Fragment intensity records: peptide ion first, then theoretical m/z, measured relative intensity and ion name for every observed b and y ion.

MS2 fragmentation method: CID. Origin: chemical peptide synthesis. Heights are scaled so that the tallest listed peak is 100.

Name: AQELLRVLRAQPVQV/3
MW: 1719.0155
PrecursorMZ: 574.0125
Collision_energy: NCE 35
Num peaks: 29
200.103 1 b2+
246.145 10 y2+
329.146 1 b3+
345.213 1 y3+
356.211 1 b6++
399.235 1 y7++
405.745 1 b7++
442.230 14 b4+
442.266 14 y4+
455.777 1 y8++
462.287 1 b8++
505.311 1 y9++
540.338 4 b9++
555.314 1 b5+
575.856 1 b10++
583.362 1 y10++
639.886 46 b11++
639.904 46 y11++
688.412 1 b12++
696.446 2 y12++
711.415 1 b6+
737.946 100 b13++
760.967 4 y13++
797.463 1 y7+
810.483 1 b7+
824.996 1 y14++
910.547 1 y8+
923.567 1 b8+
1009.615 1 y9+

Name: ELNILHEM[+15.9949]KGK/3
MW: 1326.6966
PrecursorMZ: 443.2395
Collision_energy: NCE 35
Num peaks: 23
147.113 1 y1+
204.134 1 y2+
240.136 2 y4++
243.134 1 b2+
304.657 1 y5++
332.229 1 y3+
357.177 4 b3+
373.187 11 y6++
425.227 8 b7++
429.729 100 y7++
470.261 1 b4+
479.265 1 y4+
486.271 18 y8++
498.745 1 b8++
543.292 22 y9++
583.345 1 b5+
591.303 4 b10++
599.834 1 y10++
608.307 1 y5+
720.404 1 b6+
745.366 1 y6+
849.446 1 b7+
971.534 1 y8+

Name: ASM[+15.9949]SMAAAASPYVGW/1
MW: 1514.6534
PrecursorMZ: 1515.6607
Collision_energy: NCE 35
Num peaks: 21
524.184 1 b5+
524.250 1 y4+
595.221 1 b6+
621.303 17 y5+
666.259 3 b7+
708.335 19 y6+
737.296 15 b8+
779.372 7 y7+
808.333 22 b9+
850.409 14 y8+
895.365 46 b10+
921.446 10 y9+
992.418 7 b11+
992.484 7 y10+
1123.524 2 y11+
1155.481 15 b12+
1210.556 2 y12+
1254.549 100 b13+
1311.571 32 b14+
1357.592 3 y13+
1444.624 1 y14+